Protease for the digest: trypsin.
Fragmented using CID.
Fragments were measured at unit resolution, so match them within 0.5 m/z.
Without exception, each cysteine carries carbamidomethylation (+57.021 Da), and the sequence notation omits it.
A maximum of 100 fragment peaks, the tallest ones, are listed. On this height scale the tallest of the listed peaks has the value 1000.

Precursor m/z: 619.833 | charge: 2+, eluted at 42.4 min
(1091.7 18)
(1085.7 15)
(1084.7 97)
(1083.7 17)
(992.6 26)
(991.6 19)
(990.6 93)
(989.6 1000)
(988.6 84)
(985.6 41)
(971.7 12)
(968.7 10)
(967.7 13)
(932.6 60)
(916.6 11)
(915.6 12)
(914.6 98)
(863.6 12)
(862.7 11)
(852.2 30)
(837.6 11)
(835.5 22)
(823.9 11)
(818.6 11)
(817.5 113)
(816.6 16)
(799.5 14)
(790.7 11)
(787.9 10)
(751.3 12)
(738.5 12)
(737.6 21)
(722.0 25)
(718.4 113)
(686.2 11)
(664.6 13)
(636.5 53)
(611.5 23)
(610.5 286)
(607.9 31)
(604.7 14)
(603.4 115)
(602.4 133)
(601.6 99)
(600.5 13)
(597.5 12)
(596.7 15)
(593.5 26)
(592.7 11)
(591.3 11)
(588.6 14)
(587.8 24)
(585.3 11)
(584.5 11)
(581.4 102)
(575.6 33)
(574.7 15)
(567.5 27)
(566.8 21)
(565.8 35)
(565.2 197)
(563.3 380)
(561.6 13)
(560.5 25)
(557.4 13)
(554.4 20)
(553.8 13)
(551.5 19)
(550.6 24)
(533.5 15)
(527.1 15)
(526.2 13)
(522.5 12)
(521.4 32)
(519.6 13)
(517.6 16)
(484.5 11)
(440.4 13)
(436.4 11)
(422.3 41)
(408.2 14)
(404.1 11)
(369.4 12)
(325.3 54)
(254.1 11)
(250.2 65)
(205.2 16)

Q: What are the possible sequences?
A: LK[Label:13C(6)15N(2)]GDVDYDAVK[Label:13C(6)15N(2)] (prob. 99%)

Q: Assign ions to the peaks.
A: 250.2 is b2 | 325.3 is y3 | 521.4 is b5 | 522.5 is b5 isotope | 554.4 is y10-H2O++ | 563.3 is y10++ | 603.4 is y5 | 636.5 is b6 | 718.4 is y6 | 817.5 is y7 | 818.6 is y7 isotope | 914.6 is b8 | 915.6 is b8 isotope | 932.6 is y8 | 985.6 is b9 | 989.6 is y9 | 990.6 is y9 isotope | 1084.7 is b10 | 1085.7 is b10 isotope

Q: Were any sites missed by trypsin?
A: Zero.